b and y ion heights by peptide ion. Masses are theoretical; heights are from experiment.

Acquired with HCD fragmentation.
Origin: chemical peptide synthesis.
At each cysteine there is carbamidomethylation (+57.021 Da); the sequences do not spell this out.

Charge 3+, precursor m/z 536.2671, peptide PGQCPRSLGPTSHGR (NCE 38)
155.0815 : 0.11 b2
175.1190 : 0.11 y1
232.1404 : 0.02 y2
283.1401 : 0.04 b3
327.6695 : 0.03 y6(2+)
369.1993 : 0.03 y3
456.2314 : 0.03 y4
557.2791 : 0.08 y5
582.8152 : 0.20 y11(2+)
654.3318 : 0.15 y6
662.8306 : 0.18 y12(2+)
711.3533 : 0.14 y7
726.8599 : 0.20 y13(2+)
755.3706 : 1.00 y14(2+)
911.4694 : 0.04 y9
953.4622 : 0.03 b9

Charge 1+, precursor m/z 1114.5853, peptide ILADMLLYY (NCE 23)
227.1754 : 0.01 b2
345.1445 : 0.03 y2
413.2395 : 0.04 b4
458.2286 : 0.01 y3
544.2800 : 0.40 b5
571.3126 : 0.03 y4
657.3640 : 1.00 b6
702.3531 : 0.02 y5
770.4481 : 0.73 b7
933.5114 : 0.51 b8

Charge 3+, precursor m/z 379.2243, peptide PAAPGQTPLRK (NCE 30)
147.1128 : 0.02 y1
169.0972 : 0.24 b2
240.1343 : 0.25 b3
257.1790 : 0.23 y4(2+)
303.2139 : 0.05 y2
307.7029 : 0.03 y5(2+)
337.1870 : 0.02 b4
394.2085 : 0.26 b5
400.2429 : 0.03 y7(2+)
416.2980 : 0.12 y3
448.7693 : 0.34 y8(2+)
484.2878 : 0.05 y9(2+)
513.3508 : 1.00 y4
522.2671 : 0.16 b6
614.3984 : 0.24 y5
742.4570 : 0.04 y6
799.4785 : 0.12 y7
896.5312 : 0.04 y8

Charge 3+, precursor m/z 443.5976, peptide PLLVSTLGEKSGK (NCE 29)
147.1128 : 0.18 y1
204.1343 : 0.03 y2
211.1441 : 0.46 b2
291.1663 : 0.19 y3
303.1663 : 0.11 y6(2+)
324.2282 : 0.24 b3
359.7083 : 0.15 y7(2+)
410.2322 : 0.08 y8(2+)
419.2613 : 0.16 y4
423.2966 : 0.15 b4
453.7482 : 0.20 y9(2+)
503.2824 : 0.28 y10(2+)
510.3286 : 0.03 b5
548.3038 : 0.10 y5
559.8244 : 0.31 y11(2+)
605.3253 : 1.00 y6
611.3763 : 0.03 b6
616.3665 : 0.13 y12(2+)
718.4094 : 0.28 y7
781.4818 : 0.01 b8
819.4570 : 0.16 y8
906.4891 : 0.59 y9
1005.5575 : 0.18 y10

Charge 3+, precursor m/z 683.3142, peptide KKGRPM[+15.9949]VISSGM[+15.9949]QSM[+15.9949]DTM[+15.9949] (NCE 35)
129.1022 : 0.28 b2(2+)
166.0532 : 1.00 y1
257.1972 : 0.03 b2
267.1009 : 0.56 y2
357.7076 : 0.01 b6(2+)
382.1279 : 0.13 y3
407.2418 : 0.04 b7(2+)
463.7838 : 0.16 b8(2+)
470.3198 : 0.04 b4
507.2999 : 0.05 b9(2+)
529.1633 : 0.06 y4
550.8159 : 0.05 b10(2+)
579.3266 : 0.16 b11(2+)
616.1953 : 0.05 y5
652.8443 : 0.26 b12(2+)
716.8736 : 0.29 b13(2+)
760.3896 : 0.14 b14(2+)
813.4764 : 0.02 b7
833.9073 : 0.09 b15(2+)
891.4208 : 0.11 b16(2+)
926.5604 : 0.05 b8
941.9446 : 0.06 b17(2+)
1157.6460 : 0.02 b11
1304.6814 : 0.02 b12

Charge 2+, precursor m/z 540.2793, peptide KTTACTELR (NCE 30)
175.1190 : 0.26 y1
230.1499 : 0.07 b2
288.2030 : 0.29 y2
678.3239 : 0.23 y5
749.3610 : 0.23 y6
792.3557 : 0.08 b7
850.4088 : 0.80 y7
951.4564 : 1.00 y8

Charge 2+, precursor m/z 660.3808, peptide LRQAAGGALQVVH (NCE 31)
156.0768 : 1.00 y1
255.1452 : 0.38 y2
270.1924 : 0.03 b2
354.2136 : 0.08 y3
363.2063 : 0.07 b8(2+)
419.7483 : 0.10 b9(2+)
469.2881 : 0.02 b4
482.2722 : 0.03 y4
483.7776 : 0.31 b10(2+)
533.3118 : 0.16 b11(2+)
540.3253 : 0.03 b5
582.8460 : 0.04 b12(2+)
595.3562 : 0.01 y5
597.3467 : 0.01 b6
654.3682 : 0.03 b7
725.4053 : 0.16 b8
780.4363 : 0.02 y8
838.4894 : 0.14 b9
851.4734 : 0.01 y9
966.5479 : 0.27 b10
1050.5691 : 0.01 y11
1065.6163 : 0.27 b11
1164.6848 : 0.54 b12

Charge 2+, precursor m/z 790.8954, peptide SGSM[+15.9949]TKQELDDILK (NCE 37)
145.0608 : 0.17 b2
147.1128 : 1.00 y1
232.0928 : 0.30 b3
260.1969 : 0.96 y2
373.2809 : 0.27 y3
379.1282 : 0.11 b4
433.1896 : 0.07 b8(2+)
480.1759 : 0.07 b5
488.3079 : 0.29 y4
489.7317 : 0.02 b9(2+)
547.2451 : 0.06 b10(2+)
551.3112 : 0.05 y9(2+)
601.8350 : 0.03 y10(2+)
603.3348 : 0.16 y5
604.7586 : 0.10 b11(2+)
608.2708 : 0.10 b6
716.4189 : 0.17 y6
736.3294 : 0.16 b7
747.3795 : 0.02 y13(2+)
845.4615 : 0.19 y7
865.3720 : 0.20 b8
973.5201 : 0.23 y8
978.4561 : 0.08 b9
1093.4830 : 0.06 b10
1101.6150 : 0.16 y9
1202.6627 : 0.10 y10
1208.5100 : 0.32 b11
1321.5940 : 0.04 b12

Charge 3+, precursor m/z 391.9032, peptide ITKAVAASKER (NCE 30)
175.1190 : 0.20 y1
215.1390 : 0.18 b2
216.6319 : 0.04 y3(2+)
260.1479 : 0.13 y4(2+)
295.6665 : 0.14 y5(2+)
304.1616 : 0.17 y2
328.2105 : 0.02 b7(2+)
331.1850 : 0.24 y6(2+)
380.7192 : 0.16 y7(2+)
414.2711 : 0.04 b4
416.2378 : 0.49 y8(2+)
432.2565 : 0.19 y3
480.2853 : 0.76 y9(2+)
519.2885 : 0.53 y4
530.8091 : 0.64 y10(2+)
584.3766 : 0.05 b6
590.3256 : 0.48 y5
661.3628 : 0.97 y6
760.4312 : 0.58 y7
831.4683 : 1.00 y8

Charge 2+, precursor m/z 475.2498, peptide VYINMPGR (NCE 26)
263.1390 : 0.48 b2
329.1932 : 0.21 y3
344.1840 : 0.07 y6(2+)
376.2231 : 0.04 b3
425.7156 : 0.05 y7(2+)
460.2337 : 0.15 y4
490.2660 : 0.02 b4
574.2766 : 0.63 y5
621.3065 : 0.02 b5
687.3607 : 1.00 y6
850.4240 : 0.16 y7

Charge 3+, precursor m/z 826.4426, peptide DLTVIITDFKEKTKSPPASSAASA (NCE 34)
177.0870 : 0.96 y2
229.1183 : 0.90 b2
248.1241 : 0.11 y3
319.1612 : 0.03 y4
330.1660 : 1.00 b3
429.2344 : 0.49 b4
542.3184 : 0.24 b5
638.3452 : 0.01 b11(2+)
655.4025 : 0.03 b6
661.3151 : 0.06 y8
730.3912 : 0.01 y15(2+)
758.3679 : 0.37 y9
803.9254 : 0.06 y16(2+)
861.4388 : 0.03 y17(2+)
871.4771 : 0.04 b8
911.9627 : 0.06 y18(2+)
957.5328 : 0.07 b17(2+)
968.5048 : 0.14 y19(2+)
973.4949 : 0.04 y11
993.0513 : 0.04 b18(2+)
1025.0468 : 0.14 y20(2+)
1074.5426 : 0.11 y12
1080.0834 : 0.03 b20(2+)
1115.6019 : 0.04 b21(2+)
1125.1049 : 0.06 y22(2+)
1151.1205 : 0.06 b22(2+)
1202.6376 : 0.04 y13

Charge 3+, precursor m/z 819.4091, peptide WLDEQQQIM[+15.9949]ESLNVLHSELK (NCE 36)
147.1128 : 0.37 y1
260.1969 : 0.39 y2
300.1707 : 0.25 b2
389.2395 : 0.10 y3
415.1976 : 0.15 b3
476.2715 : 0.72 y4
544.2402 : 0.15 b4
613.3304 : 1.00 y5
672.2988 : 0.10 b5
726.4145 : 0.72 y6
800.3574 : 0.15 b6
825.4828 : 0.25 y7
928.4159 : 0.13 b7
939.5258 : 0.59 y8
1041.5000 : 0.08 b8
1052.6099 : 0.29 y9
1139.6418 : 0.38 y10
1268.6844 : 0.27 y11
1415.7198 : 0.23 y12
1528.8040 : 0.06 y13

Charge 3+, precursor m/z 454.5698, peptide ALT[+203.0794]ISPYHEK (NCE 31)
147.1128 : 0.04 y1
185.1284 : 0.46 b2
276.1554 : 0.05 y2
337.1689 : 0.05 y5(2+)
380.6848 : 0.09 y6(2+)
413.2143 : 0.30 y3
437.2269 : 0.02 y7(2+)
576.2776 : 0.08 y4
673.3304 : 0.53 y5
760.3624 : 1.00 y6
873.4465 : 0.30 y7